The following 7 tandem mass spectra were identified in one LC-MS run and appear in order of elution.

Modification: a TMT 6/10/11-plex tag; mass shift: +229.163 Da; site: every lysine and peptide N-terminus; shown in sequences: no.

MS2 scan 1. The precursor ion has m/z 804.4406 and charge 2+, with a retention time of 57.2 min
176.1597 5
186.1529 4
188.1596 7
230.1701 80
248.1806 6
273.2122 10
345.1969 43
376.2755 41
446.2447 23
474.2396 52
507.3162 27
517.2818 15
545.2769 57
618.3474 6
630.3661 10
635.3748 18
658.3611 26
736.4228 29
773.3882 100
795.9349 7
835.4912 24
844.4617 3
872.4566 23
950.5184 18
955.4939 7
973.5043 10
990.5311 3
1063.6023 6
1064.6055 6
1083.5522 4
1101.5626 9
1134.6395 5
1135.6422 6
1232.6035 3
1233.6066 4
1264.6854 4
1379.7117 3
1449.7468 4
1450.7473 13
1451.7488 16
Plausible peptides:
* DEAIDVTQMK - near certain
Formula: C63[13C]8H120N14[15N]2O23S
Matched intensity: 89%
Cleavages seen: 9 of 9
Fragment annotation:
176.1597 5 ?
186.1529 4 ?
188.1596 7 ?
230.1701 80 whole tag
248.1806 6 ?
273.2122 10 ?
345.1969 43 b(1)
376.2755 41 y(1)
446.2447 23 a(2)
474.2396 52 b(2)
507.3162 27 y(2)
517.2818 15 a(3)
545.2769 57 b(3)
618.3474 6 y(3)-NH3
630.3661 10 a(4)
635.3748 18 y(3)
658.3611 26 b(4)
736.4228 29 y(4)
773.3882 100 b(5)
795.9349 7 ?
835.4912 24 y(5)
844.4617 3 a(6)
872.4566 23 b(6)
950.5184 18 y(6)
955.4939 7 b(7)-H2O
973.5043 10 b(7)
990.5311 3 ?
1063.6023 6 y(7)
1064.6055 6 y(7) 13C
1083.5522 4 b(8)-H2O
1101.5626 9 b(8)
1134.6395 5 y(8)
1135.6422 6 y(8) 13C
1232.6035 3 b(9)
1233.6066 4 b(9) 13C
1264.6854 4 ?
1379.7117 3 ?
1449.7468 4 ?
1450.7473 13 ?
1451.7488 16 ?

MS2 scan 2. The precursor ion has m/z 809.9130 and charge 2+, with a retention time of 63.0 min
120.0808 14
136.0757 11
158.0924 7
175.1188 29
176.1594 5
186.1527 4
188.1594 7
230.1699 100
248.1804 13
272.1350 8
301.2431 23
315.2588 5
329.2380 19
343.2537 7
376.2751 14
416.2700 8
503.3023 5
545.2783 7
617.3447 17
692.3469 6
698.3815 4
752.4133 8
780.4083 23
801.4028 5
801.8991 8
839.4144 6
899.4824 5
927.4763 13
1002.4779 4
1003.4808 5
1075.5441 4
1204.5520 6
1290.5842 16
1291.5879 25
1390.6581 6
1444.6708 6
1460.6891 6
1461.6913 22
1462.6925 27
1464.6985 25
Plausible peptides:
* VSSNYFFGAGANR - near certain
Formula: C70[13C]4H108N19[15N]O21
Matched intensity: 65%
Cleavages seen: 8 of 12
Fragment annotation:
120.0808 14 imm F
136.0757 11 imm Y
158.0924 7 y(1)-NH3
175.1188 29 y(1)
176.1594 5 ?
186.1527 4 ?
188.1594 7 ?
230.1699 100 whole tag
248.1804 13 ?
272.1350 8 y(2)-NH3
301.2431 23 a(1)
315.2588 5 ?
329.2380 19 b(1)
343.2537 7 ?
376.2751 14 ?
416.2700 8 b(2)
503.3023 5 b(3)
545.2783 7 y(6)
617.3447 17 b(4)
692.3469 6 y(7)
698.3815 4 ?
752.4133 8 a(5)
780.4083 23 b(5)
801.4028 5 p-NH3^2
801.8991 8 p-NH3^2 13C
839.4144 6 y(8)
899.4824 5 a(6)
927.4763 13 b(6)
1002.4779 4 y(9)
1003.4808 5 y(9) 13C
1075.5441 4 ?
1204.5520 6 ?
1290.5842 16 y(12)
1291.5879 25 ?
1390.6581 6 ?
1444.6708 6 ?
1460.6891 6 ?
1461.6913 22 ?
1462.6925 27 ?
1464.6985 25 ?

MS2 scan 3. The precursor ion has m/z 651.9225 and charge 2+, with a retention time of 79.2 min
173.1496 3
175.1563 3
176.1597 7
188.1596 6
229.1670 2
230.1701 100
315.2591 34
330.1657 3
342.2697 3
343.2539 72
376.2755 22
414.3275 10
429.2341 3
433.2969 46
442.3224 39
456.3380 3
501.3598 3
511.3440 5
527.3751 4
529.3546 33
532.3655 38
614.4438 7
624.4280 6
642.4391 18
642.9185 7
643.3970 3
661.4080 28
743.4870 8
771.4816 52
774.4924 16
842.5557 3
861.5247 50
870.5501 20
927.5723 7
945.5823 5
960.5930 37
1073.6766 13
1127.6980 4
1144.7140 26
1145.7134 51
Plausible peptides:
* LVSLEVGK - near certain
Formula: C54[13C]8H109N11[15N]2O16
Matched intensity: 84%
Cleavages seen: 7 of 7
Fragment annotation:
173.1496 3 ?
175.1563 3 ?
176.1597 7 ?
188.1596 6 ?
229.1670 2 ?
230.1701 100 whole tag
315.2591 34 a(1)
330.1657 3 int SLE
342.2697 3 ?
343.2539 72 b(1)
376.2755 22 y(1)
414.3275 10 a(2)
429.2341 3 int VSLE
433.2969 46 y(2)
442.3224 39 b(2)
456.3380 3 ?
501.3598 3 a(3)
511.3440 5 b(3)-H2O
527.3751 4 ?
529.3546 33 b(3)
532.3655 38 y(3)
614.4438 7 a(4)
624.4280 6 b(4)-H2O
642.4391 18 b(4)
642.9185 7 p-H2O^2
643.3970 3 y(4)-H2O
661.4080 28 y(4)
743.4870 8 a(5)
771.4816 52 b(5)
774.4924 16 y(5)
842.5557 3 a(6)
861.5247 50 y(6)
870.5501 20 b(6)
927.5723 7 b(7)
945.5823 5 ?
960.5930 37 y(7)
1073.6766 13 ?
1127.6980 4 ?
1144.7140 26 ?
1145.7134 51 ?

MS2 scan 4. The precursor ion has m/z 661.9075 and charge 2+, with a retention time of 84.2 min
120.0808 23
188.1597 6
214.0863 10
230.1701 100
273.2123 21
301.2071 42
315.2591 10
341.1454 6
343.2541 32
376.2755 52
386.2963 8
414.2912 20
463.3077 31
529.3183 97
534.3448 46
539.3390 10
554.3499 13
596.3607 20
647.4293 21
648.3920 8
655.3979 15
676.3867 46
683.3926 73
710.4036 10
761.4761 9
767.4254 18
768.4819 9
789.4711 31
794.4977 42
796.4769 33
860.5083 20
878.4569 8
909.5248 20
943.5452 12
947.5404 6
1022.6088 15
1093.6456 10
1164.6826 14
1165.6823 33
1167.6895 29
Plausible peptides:
* ALDFIASK - near certain
Formula: C56[13C]8H105N11[15N]2O16
Matched intensity: 64%
Cleavages seen: 7 of 7
Fragment annotation:
120.0808 23 imm F
188.1597 6 ?
214.0863 10 ?
230.1701 100 whole tag
273.2123 21 a(1)
301.2071 42 b(1)
315.2591 10 ?
341.1454 6 ?
343.2541 32 ?
376.2755 52 y(1)
386.2963 8 a(2)
414.2912 20 b(2)
463.3077 31 y(2)
529.3183 97 b(3)
534.3448 46 y(3)
539.3390 10 ?
554.3499 13 ?
596.3607 20 ?
647.4293 21 y(4)
648.3920 8 a(4)
655.3979 15 ?
676.3867 46 b(4)
683.3926 73 ?
710.4036 10 ?
761.4761 9 a(5)
767.4254 18 ?
768.4819 9 ?
789.4711 31 b(5)
794.4977 42 y(5)
796.4769 33 ?
860.5083 20 b(6)
878.4569 8 ?
909.5248 20 y(6)
943.5452 12 ?
947.5404 6 b(7)
1022.6088 15 y(7)
1093.6456 10 ?
1164.6826 14 ?
1165.6823 33 ?
1167.6895 29 ?

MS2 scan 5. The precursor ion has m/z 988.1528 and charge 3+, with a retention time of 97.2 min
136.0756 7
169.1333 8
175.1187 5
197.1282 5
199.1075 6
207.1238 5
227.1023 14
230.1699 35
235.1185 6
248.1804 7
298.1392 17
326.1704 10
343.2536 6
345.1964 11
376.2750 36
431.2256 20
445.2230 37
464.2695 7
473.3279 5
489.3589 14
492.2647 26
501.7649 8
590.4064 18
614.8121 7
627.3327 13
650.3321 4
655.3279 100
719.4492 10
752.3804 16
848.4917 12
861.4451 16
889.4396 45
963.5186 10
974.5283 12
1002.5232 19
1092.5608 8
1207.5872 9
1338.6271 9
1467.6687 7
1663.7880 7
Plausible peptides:
* DFYPHLPEAPVEMDEDEETIK - near certain
Formula: C127[13C]8H202N26[15N]2O44S
Matched intensity: 93%
Cleavages seen: 18 of 20
Fragment annotation:
136.0756 7 imm Y
169.1333 8 int PV-CO
175.1187 5 ?
197.1282 5 int PV
199.1075 6 int PE-CO
207.1238 5 int PH-CO
227.1023 14 int PE
230.1699 35 whole tag
235.1185 6 int PH
248.1804 7 ?
298.1392 17 int PEA
326.1704 10 int PVE
343.2536 6 ?
345.1964 11 b(1)
376.2750 36 y(1)
431.2256 20 ?
445.2230 37 b(5)^2
464.2695 7 a(2)
473.3279 5 ?
489.3589 14 y(2)
492.2647 26 b(2)
501.7649 8 b(6)^2
590.4064 18 y(3)
614.8121 7 b(8)^2
627.3327 13 a(3)
650.3321 4 b(9)^2
655.3279 100 b(3)
719.4492 10 y(4)
752.3804 16 b(4)
848.4917 12 y(5)
861.4451 16 a(5)
889.4396 45 b(5)
963.5186 10 y(6)
974.5283 12 a(6)
1002.5232 19 b(6)
1092.5608 8 y(7)
1207.5872 9 y(8)
1338.6271 9 y(9)
1467.6687 7 y(10)
1663.7880 7 y(12)

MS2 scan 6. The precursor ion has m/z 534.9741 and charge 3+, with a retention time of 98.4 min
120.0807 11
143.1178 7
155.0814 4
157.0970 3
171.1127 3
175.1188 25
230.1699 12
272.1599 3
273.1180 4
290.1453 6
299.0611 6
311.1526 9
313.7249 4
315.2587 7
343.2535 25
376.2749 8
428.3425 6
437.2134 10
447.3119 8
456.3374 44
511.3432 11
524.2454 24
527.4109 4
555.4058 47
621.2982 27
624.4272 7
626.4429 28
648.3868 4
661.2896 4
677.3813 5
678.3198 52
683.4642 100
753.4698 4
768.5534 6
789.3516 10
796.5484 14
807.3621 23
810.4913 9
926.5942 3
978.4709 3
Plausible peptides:
* LIVAGLEGPSFDR - near certain
Formula: C70[13C]4H120N17[15N]O21
Matched intensity: 87%
Cleavages seen: 12 of 12
Fragment annotation:
120.0807 11 imm F
143.1178 7 int VA-CO
155.0814 4 int GP
157.0970 3 ?
171.1127 3 int VA
175.1188 25 y(1)
230.1699 12 whole tag
272.1599 3 ?
273.1180 4 y(2)-NH3
290.1453 6 y(2)
299.0611 6 ?
311.1526 9 y(5)^2
313.7249 4 ?
315.2587 7 a(1)
343.2535 25 b(1)
376.2749 8 ?
428.3425 6 a(2)
437.2134 10 y(3)
447.3119 8 ?
456.3374 44 b(2)
511.3432 11 ?
524.2454 24 y(4)
527.4109 4 a(3)
555.4058 47 b(3)
621.2982 27 y(5)
624.4272 7 ?
626.4429 28 b(4)
648.3868 4 ?
661.2896 4 y(6)-NH3
677.3813 5 ?
678.3198 52 y(6)
683.4642 100 b(5)
753.4698 4 ?
768.5534 6 a(6)
789.3516 10 y(7)-H2O
796.5484 14 b(6)
807.3621 23 y(7)
810.4913 9 ?
926.5942 3 ?
978.4709 3 ?

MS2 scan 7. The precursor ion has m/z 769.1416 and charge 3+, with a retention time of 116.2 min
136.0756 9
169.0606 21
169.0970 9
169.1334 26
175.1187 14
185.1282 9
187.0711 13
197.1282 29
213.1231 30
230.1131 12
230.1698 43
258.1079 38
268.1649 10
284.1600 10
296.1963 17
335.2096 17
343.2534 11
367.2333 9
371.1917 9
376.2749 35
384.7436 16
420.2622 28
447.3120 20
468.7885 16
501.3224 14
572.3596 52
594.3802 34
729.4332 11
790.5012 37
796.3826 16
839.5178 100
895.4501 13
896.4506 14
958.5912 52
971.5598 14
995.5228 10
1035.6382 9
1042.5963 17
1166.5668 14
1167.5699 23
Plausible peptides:
* TVAAPVAPVVAAAPAPVFAK - very likely
Formula: C104[13C]8H183N23[15N]2O26
Matched intensity: 56%
Cleavages seen: 9 of 19
Fragment annotation:
136.0756 9 ?
169.0606 21 ?
169.0970 9 int AP
169.1334 26 int PV-CO
175.1187 14 ?
185.1282 9 ?
187.0711 13 ?
197.1282 29 int PV
213.1231 30 ?
230.1131 12 ?
230.1698 43 whole tag
258.1079 38 ?
268.1649 10 int APV
284.1600 10 ?
296.1963 17 int PVV
335.2096 17 ?
343.2534 11 ?
367.2333 9 int VAPV
371.1917 9 ?
376.2749 35 y(1)
384.7436 16 ?
420.2622 28 ?
447.3120 20 y(2)
468.7885 16 ?
501.3224 14 b(3)
572.3596 52 b(4)
594.3802 34 y(3)
729.4332 11 ?
790.5012 37 y(5)
796.3826 16 ?
839.5178 100 b(7)
895.4501 13 ?
896.4506 14 ?
958.5912 52 y(7)
971.5598 14 ?
995.5228 10 ?
1035.6382 9 b(9)
1042.5963 17 ?
1166.5668 14 ?
1167.5699 23 ?

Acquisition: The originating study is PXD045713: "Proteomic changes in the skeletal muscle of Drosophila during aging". Species: Drosophila melanogaster. Sample details: run type: fraction series; strain: w1118; material: thorax (skeletal muscle), male; mixed conditions: age 1 week and 8 weeks; fraction: 6. Proteolysis was carried out with trypsin. Instrument and fragmentation method: Orbitrap Fusion, HCD.